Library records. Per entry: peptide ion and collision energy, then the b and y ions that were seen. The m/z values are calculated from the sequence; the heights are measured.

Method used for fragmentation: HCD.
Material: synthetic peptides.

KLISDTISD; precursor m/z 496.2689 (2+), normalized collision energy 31
[134.045,37] [y1]
[221.077,100] [y2]
[242.186,5] [b2]
[355.270,11] [b3]
[429.750,2] [b8²⁺]
[442.302,5] [b4]
[557.329,12] [b5]
[658.377,46] [b6]
[771.461,35] [b7]
[858.493,4] [b8]

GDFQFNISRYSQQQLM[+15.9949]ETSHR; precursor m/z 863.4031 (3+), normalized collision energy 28
[173.056,4] [b2]
[175.119,20] [y1]
[312.178,8] [y2]
[320.124,31] [b3]
[388.671,6] [y6²⁺]
[399.210,12] [y3]
[445.213,8] [y7²⁺]
[448.183,16] [b4]
[500.258,22] [y4]
[509.243,4] [y8²⁺]
[533.259,4] [b9²⁺]
[573.272,4] [y9²⁺]
[595.251,14] [b5]
[629.300,29] [y5]
[658.307,4] [b11²⁺]
[680.817,4] [y11²⁺]
[722.336,6] [b12²⁺]
[776.336,45] [y6]
[786.365,4] [b13²⁺]
[822.378,10] [b7]
[840.400,12] [y13²⁺]
[850.395,6] [b14²⁺]
[883.916,63] [y14²⁺]
[889.420,43] [y7]
[906.937,6] [b15²⁺]
[940.458,31] [y15²⁺]
[980.455,4] [b16²⁺]
[997.479,82] [y16²⁺]
[1017.478,27] [y8]
[1065.511,10] [b9]
[1071.013,100] [y17²⁺]
[1135.043,24] [y18²⁺]
[1145.537,12] [y9]
[1208.577,8] [y19²⁺]
[1228.575,6] [b10]
[1443.665,12] [b12]
[1571.724,6] [b13]

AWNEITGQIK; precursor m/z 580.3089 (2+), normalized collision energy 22
[147.113,6] [y1]
[258.124,53] [b2]
[260.197,5] [y2]
[372.167,10] [b3]
[388.255,1] [y3]
[445.277,14] [y4]
[451.751,5] [y8²⁺]
[501.209,16] [b4]
[544.790,11] [y9²⁺]
[546.325,40] [y5]
[614.293,8] [b5]
[659.409,33] [y6]
[715.341,5] [b6]
[788.451,28] [y7]
[900.421,3] [b8]
[902.494,100] [y8]
[1013.505,4] [b9]

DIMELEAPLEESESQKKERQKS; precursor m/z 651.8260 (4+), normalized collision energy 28
[106.050,4] [y1]
[229.118,51] [b2]
[360.159,12] [b3]
[388.225,1] [y6²⁺]
[489.201,14] [b4]
[518.305,1] [y4]
[531.601,1] [y13³⁺]
[559.817,4] [y9²⁺]
[569.295,2] [y14³⁺]
[601.646,68] [y15³⁺]
[624.339,7] [y10²⁺]
[625.325,35] [y16³⁺]
[647.347,3] [y5]
[667.855,11] [y11²⁺]
[668.340,14] [y17³⁺]
[706.034,23] [y18³⁺]
[731.328,3] [b6]
[732.376,19] [y12²⁺]
[749.048,7] [y19³⁺]
[775.442,1] [y6]
[792.729,16] [y20³⁺]
[796.897,29] [y13²⁺]
[802.365,4] [b7]
[833.751,1] [b21³⁺]
[853.439,13] [y14²⁺]
[901.966,100] [y15²⁺]
[937.484,38] [y16²⁺]
[1002.006,32] [y17²⁺]
[1058.548,26] [y18²⁺]
[1123.069,7] [y19²⁺]

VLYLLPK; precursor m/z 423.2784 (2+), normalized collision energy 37
[147.113,19] [y1]
[213.160,11] [b2]
[244.166,100] [y2]
[357.250,11] [y3]
[376.223,1] [b3]
[470.334,2] [y4]
[633.397,4] [y5]
[746.481,1] [y6]

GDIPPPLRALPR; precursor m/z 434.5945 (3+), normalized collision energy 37
[173.056,4] [b2]
[175.119,12] [y1]
[272.172,4] [y2]
[363.243,1] [y6²⁺]
[385.256,2] [y3]
[411.769,27] [y7²⁺]
[456.293,6] [y4]
[460.295,100] [y8²⁺]
[508.822,79] [y9²⁺]
[565.364,2] [y10²⁺]
[822.531,6] [y7]
[919.584,4] [y8]

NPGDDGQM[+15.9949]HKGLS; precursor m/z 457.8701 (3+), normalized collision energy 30
[106.050,29] [y1]
[110.071,7] [immonium H]
[212.103,10] [b2]
[219.134,4] [y2]
[271.158,3] [y5²⁺]
[344.676,11] [y6²⁺]
[404.250,14] [y4]
[408.705,3] [y7²⁺]
[437.216,100] [y8²⁺]
[494.729,34] [y9²⁺]
[541.309,20] [y5]
[552.243,12] [y10²⁺]
[580.754,57] [y11²⁺]
[629.280,24] [y12²⁺]
[688.345,10] [y6]

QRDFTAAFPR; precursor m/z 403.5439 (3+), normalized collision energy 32
[136.589,1] [y2²⁺]
[175.119,36] [y1]
[200.601,1] [b3²⁺]
[210.124,7] [y3²⁺]
[272.172,64] [y2]
[285.167,5] [b2]
[400.194,33] [b3]
[419.240,46] [y3]
[490.277,100] [y4]
[540.783,2] [y9²⁺]
[547.262,33] [b4]
[561.314,68] [y5]
[648.310,18] [b5]
[662.362,5] [y6]
[719.347,16] [b6]
[790.384,7] [b7]